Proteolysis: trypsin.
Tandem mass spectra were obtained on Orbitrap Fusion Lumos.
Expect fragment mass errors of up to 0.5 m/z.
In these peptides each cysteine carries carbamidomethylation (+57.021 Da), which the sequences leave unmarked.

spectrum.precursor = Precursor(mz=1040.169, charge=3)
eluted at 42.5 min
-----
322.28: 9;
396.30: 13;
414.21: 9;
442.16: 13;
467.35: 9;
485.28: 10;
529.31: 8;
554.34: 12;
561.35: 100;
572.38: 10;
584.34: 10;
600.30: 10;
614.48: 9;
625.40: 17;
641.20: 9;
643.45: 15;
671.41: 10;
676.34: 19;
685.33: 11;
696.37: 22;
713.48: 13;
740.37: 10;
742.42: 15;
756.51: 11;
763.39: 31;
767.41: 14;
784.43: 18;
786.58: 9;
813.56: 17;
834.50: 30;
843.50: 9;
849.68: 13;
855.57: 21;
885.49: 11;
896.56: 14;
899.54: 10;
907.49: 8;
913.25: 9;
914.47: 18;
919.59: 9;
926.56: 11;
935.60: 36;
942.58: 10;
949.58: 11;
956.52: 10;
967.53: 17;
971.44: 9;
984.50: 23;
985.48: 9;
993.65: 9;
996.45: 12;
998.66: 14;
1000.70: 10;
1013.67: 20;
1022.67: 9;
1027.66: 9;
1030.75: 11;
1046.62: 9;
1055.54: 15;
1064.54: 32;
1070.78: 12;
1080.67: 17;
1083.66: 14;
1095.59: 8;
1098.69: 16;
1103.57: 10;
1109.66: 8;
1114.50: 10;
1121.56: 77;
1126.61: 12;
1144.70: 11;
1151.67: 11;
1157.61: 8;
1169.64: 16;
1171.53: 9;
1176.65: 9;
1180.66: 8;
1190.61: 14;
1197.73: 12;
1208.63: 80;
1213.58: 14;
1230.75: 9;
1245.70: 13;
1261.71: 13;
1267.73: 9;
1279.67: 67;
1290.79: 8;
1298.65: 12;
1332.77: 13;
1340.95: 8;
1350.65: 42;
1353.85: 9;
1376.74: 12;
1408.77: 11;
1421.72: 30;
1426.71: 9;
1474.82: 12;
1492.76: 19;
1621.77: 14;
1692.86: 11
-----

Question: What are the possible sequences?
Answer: GAATIASAAAEALAEQAEAAAASGETASDPAAFR - 99%

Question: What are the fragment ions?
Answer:
* 322.28 = y2
* 561.35 = y5
* 676.34 = y6
* 763.39 = y7
* 834.50 = y8
* 935.60 = y9
* 1064.54 = y10
* 1121.56 = y11
* 1208.63 = y12
* 1279.67 = y13
* 1350.65 = y14
* 1421.72 = y15
* 1492.76 = y16
* 1621.77 = y17
* 1692.86 = y18
* 414.21 = b5
* 485.28 = b6
* 572.38 = b7
* 643.45 = b8
* 914.47 = b11
* 1098.69 = b13
* 1169.64 = b14
* 1298.65 = b15
* 1426.71 = b16
* 849.68 = b19^2
* 1190.61 = y12-18
* 396.30 = b5-18
* 467.35 = b6-18
* 554.34 = b7-18
* 625.40 = b8-18
* 696.37 = b9-18
* 767.41 = b10-18
* 967.53 = b12-18
* 1151.67 = b14-18
* 1408.77 = b16-18

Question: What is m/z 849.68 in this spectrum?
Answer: m/z: 849.68 | Ion: b19^2 | Description: the first 19 residues (GAATIASAAAEALAEQAEA), charge 2+